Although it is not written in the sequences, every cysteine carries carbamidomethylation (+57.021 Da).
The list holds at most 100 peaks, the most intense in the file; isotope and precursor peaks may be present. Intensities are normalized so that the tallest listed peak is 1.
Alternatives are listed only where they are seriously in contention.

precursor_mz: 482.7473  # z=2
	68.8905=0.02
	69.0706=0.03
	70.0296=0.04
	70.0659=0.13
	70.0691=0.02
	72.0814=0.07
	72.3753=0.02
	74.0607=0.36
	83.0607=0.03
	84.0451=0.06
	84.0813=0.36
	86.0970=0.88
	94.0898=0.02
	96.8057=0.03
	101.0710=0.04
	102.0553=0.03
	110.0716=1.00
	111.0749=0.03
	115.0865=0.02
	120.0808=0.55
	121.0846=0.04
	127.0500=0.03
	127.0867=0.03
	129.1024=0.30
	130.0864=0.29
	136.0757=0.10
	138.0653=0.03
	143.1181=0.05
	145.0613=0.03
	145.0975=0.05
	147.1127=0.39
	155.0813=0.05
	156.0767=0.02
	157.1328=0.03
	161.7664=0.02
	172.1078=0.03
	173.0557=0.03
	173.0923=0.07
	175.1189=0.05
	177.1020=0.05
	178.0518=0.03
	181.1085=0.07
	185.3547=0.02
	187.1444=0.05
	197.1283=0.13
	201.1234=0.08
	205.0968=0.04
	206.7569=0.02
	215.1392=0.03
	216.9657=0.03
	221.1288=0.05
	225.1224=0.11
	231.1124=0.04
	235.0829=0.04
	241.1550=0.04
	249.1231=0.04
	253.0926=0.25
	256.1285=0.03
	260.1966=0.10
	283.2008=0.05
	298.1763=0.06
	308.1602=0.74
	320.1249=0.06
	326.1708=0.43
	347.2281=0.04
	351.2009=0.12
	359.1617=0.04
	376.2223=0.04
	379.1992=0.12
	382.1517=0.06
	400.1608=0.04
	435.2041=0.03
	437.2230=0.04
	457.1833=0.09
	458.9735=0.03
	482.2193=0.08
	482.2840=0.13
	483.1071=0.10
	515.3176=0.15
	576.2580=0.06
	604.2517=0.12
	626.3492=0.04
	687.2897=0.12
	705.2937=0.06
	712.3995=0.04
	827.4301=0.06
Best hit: HDFGFTIK (0.99)
Calculated monoisotopic mass: 963.4814 Da
Precursor mass error: -1.4 ppm
Share of listed intensity explained: 59%
Bonds covered: 7 of 7
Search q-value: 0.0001
Measured neutral mass: 963.480 Da
Residues the ladder does not order: none
Annotated peaks: {"147.1127": "y1+", "260.1966": "y2+", "712.3995": "y6+", "827.4301": "y7+", "253.0926": "b2+", "400.1608": "b3+", "457.1833": "b4+", "604.2517": "b5+", "705.2937": "b6+", "129.1024": "y1-H2O+", "130.0864": "y1-NH3+", "235.0829": "b2-H2O+", "382.1517": "b3-H2O+", "687.2897": "b6-H2O+", "576.2580": "a5+", "177.1020": "FG-CO internal", "187.1444": "TI-CO internal", "197.1283": "TI-H2O internal", "205.0968": "FG internal", "215.1392": "TI internal", "221.1288": "FT-CO internal", "231.1124": "FT-H2O internal", "249.1231": "FT internal", "320.1249": "DFG internal", "74.0607": "imm(T)", "84.0813": "imm(K-NH3)", "86.0970": "imm(L/I)", "110.0716": "imm(H)", "120.0808": "imm(F)", "111.0749": "imm(H) 13C", "121.0846": "imm(F) 13C"}

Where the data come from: The sample was sourced from Rattus norvegicus. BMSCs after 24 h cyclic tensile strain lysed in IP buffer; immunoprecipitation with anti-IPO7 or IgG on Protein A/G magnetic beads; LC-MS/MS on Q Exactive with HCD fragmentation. Conditions of this sample: material: bone marrow mesenchymal stem cells (lysate); pull-down: anti-IPO7 antibody; extract: immunoprecipitate. Proteolysis was carried out with trypsin. Measured on Q Exactive. Peaks come from MaxQuant's processed lists, in which most multiply charged fragments are given as 1+.